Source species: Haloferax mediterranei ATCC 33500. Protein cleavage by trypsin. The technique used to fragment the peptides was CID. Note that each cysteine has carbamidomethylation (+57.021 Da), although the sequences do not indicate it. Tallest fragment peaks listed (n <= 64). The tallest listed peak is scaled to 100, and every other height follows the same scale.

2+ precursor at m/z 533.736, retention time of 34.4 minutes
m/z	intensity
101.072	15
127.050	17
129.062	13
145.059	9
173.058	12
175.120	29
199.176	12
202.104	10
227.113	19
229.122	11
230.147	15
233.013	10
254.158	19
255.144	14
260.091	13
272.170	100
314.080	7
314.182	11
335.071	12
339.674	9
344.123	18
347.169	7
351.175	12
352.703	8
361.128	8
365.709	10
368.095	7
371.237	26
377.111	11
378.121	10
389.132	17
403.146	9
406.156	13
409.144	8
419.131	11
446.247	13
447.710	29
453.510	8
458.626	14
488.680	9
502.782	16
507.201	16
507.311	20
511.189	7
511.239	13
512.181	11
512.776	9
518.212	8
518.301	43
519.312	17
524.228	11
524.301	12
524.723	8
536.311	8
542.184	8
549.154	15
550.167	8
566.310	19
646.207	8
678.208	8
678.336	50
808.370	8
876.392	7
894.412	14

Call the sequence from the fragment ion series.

For the precursor at m/z 533.736 in charge state 2+, the neutral mass is 1065.457 Da.

y ladder as read from the C-terminus, with water plus a proton (19.018) as the base:
y1 175.120: +156.102 = R
y2 272.170: +97.050 = P
y3 371.237: +99.067 = V
y4 518.301: +147.064 = F
y5 678.336: +160.035 = C(+57.02)
y7 894.412: +216.076 = possibly D + T, or E + S
MH+ - last y ion: 172.05 = possibly D + G

b-ion ladder, read starting at the N-terminus, from a single proton (1.007):
b2 173.058: +172.051 = possibly D + G
b3 260.091: +87.033 = S
b4 389.132: +129.041 = E
b5 549.154: +160.022 = C(+57.02)

Partial sequence: [gap 172.051]SECFVPR.

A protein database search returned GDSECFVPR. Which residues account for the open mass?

The gap of 172.051 is GD, calculated 172.048.
Whole peptide: calculated 1065.455 Da, measured 1065.457.

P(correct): 0.99
Peak labels: 145.059 a2, 173.058 b2, 175.120 y1, 255.144 y2-NH3, 260.091 b3, 272.170 y2, 339.674 y5^2, 371.237 y3, 377.111 internal SEC, 389.132 b4, 447.710 y7^2, 518.301 y4, 524.723 prec-H2O^2, 549.154 b5, 678.208 b6-H2O, 678.336 y5, 876.392 y7-H2O, 894.412 y7